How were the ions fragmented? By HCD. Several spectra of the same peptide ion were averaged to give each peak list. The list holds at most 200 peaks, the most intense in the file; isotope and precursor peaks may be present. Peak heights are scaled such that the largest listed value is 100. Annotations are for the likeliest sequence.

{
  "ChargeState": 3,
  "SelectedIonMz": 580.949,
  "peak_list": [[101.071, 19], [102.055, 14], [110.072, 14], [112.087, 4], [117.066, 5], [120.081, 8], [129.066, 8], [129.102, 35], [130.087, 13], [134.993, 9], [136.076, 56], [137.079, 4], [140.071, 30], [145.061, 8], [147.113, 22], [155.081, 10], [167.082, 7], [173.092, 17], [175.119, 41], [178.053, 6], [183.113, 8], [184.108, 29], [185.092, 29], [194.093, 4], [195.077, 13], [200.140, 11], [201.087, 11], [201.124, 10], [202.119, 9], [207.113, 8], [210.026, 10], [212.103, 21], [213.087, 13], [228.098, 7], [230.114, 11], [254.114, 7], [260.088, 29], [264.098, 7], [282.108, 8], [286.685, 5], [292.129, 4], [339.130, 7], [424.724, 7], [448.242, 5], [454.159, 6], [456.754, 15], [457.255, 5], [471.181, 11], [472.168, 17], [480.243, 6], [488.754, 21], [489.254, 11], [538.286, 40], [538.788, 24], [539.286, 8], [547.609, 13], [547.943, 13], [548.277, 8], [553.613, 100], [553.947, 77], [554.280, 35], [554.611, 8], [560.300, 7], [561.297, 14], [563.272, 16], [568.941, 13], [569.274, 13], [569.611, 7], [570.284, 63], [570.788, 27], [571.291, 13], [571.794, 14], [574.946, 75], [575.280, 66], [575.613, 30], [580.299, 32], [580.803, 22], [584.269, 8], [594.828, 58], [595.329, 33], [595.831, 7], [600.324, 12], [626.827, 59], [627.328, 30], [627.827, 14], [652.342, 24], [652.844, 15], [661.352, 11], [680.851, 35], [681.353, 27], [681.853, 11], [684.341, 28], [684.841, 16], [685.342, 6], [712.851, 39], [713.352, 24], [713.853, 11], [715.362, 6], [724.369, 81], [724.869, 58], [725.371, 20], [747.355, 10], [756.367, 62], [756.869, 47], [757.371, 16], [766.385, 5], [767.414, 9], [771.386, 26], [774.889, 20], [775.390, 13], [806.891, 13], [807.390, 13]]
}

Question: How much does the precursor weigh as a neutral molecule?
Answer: Evaluating 3 × (m/z − 1.00728) gives 1739.825 Da.

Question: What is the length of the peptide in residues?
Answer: Number of residues: 14.

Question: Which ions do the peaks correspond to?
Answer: [(175.12, "y1"), (286.69, "y4++"), (424.72, "y6++"), (488.75, "y7++"), (570.28, "y8++"), (626.83, "y9++"), (684.34, "y10++"), (712.85, "y11++"), (756.37, "y12++"), (806.89, "y13++"), (230.11, "b2"), (456.75, "y7-CH4SO++"), (480.24, "y7-NH3++"), (538.29, "y8-CH4SO++"), (594.83, "y9-CH4SO++"), (652.34, "y10-CH4SO++"), (680.85, "y11-CH4SO++"), (724.37, "y12-CH4SO++"), (774.89, "y13-CH4SO++"), (212.10, "b2-H2O"), (213.09, "b2-NH3"), (471.18, "b5-H2O"), (472.17, "b5-NH3"), (584.27, "b6-H2O"), (101.07, "a1"), (202.12, "a2"), (574.95, "precursor-H2O+++"), (117.07, "internal SG-CO"), (145.06, "internal SG"), (260.09, "internal SGD"), (292.13, "internal YQ"), (102.06, "imm. E"), (112.09, "imm. R-NH3"), (136.08, "imm. Y"), (137.08, "imm. Y iso1"), (457.26, "y7-CH4SO++ iso1"), (489.25, "y7++ iso1"), (538.79, "y8-CH4SO++ iso1"), (539.29, "y8-CH4SO++ iso2"), (570.79, "y8++ iso1"), (571.29, "y8++ iso2"), (571.79, "y8++ iso3"), (575.28, "precursor-H2O+++ iso1"), (575.61, "precursor-H2O+++ iso2"), (595.33, "y9-CH4SO++ iso1"), (595.83, "y9-CH4SO++ iso2"), (627.33, "y9++ iso1"), (627.83, "y9++ iso2"), (652.84, "y10-CH4SO++ iso1"), (681.35, "y11-CH4SO++ iso1"), (681.85, "y11-CH4SO++ iso2"), (684.84, "y10++ iso1"), (685.34, "y10++ iso2"), (713.35, "y11++ iso1"), (713.85, "y11++ iso2"), (724.87, "y12-CH4SO++ iso1"), (725.37, "y12-CH4SO++ iso2"), (756.87, "y12++ iso1"), (757.37, "y12++ iso2"), (775.39, "y13-CH4SO++ iso1"), (807.39, "y13++ iso1")]

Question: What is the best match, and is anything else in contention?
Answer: QTSGDLYQM[Oxidation]EQIRR
P(correct): 99%

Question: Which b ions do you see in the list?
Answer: b2.

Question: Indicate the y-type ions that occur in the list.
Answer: y1, y4, y6, y7, y8, y9, y10, y11, y12 and y13.